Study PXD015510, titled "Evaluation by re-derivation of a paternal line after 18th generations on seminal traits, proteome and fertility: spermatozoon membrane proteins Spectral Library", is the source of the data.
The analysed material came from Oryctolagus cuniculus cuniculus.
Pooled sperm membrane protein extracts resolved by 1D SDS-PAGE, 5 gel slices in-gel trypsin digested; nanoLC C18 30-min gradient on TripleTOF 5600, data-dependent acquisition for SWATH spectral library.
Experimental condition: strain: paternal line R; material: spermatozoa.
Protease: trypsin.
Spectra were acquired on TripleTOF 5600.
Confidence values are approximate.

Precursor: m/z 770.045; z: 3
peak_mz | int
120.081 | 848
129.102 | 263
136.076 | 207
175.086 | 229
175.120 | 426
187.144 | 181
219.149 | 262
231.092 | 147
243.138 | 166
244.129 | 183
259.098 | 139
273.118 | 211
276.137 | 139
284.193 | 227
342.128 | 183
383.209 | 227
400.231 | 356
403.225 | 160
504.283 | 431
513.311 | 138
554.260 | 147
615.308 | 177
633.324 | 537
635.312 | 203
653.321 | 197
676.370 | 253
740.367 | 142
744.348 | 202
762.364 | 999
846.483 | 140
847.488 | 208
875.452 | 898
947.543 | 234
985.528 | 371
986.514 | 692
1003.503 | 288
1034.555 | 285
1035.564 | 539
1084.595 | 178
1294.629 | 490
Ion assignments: y1 +R at 175.120, y3 +ID at 403.225, y4 +T at 504.283, y5 +E at 633.324, y6 +E at 762.364, y7 +I at 875.452, y8 +Q at 1003.503, y11 +SGF at 1294.629, b5 at 653.321, y2-NH3 at 273.118, y4-NH3^2+ at 244.129, y5-H2O at 615.308, y6-H2O at 744.348, b5-H2O at 635.312, a2 at 219.149, int FQ at 276.137, int FDKY at 554.260, imm(F) at 120.081, imm(Y) at 136.076
Proposed sequence: VFDKYM(+15.99)TISGFQIEETIDR - 99%
Modifications: oxidation on M6
Protein: Annexin (ANXA5, G1TED6)
Location: 209-227
Neutral mass: 2307.113 Da
Residues the ladder does not order: V1-Y5, M6-I8, S9-F11, I17-D18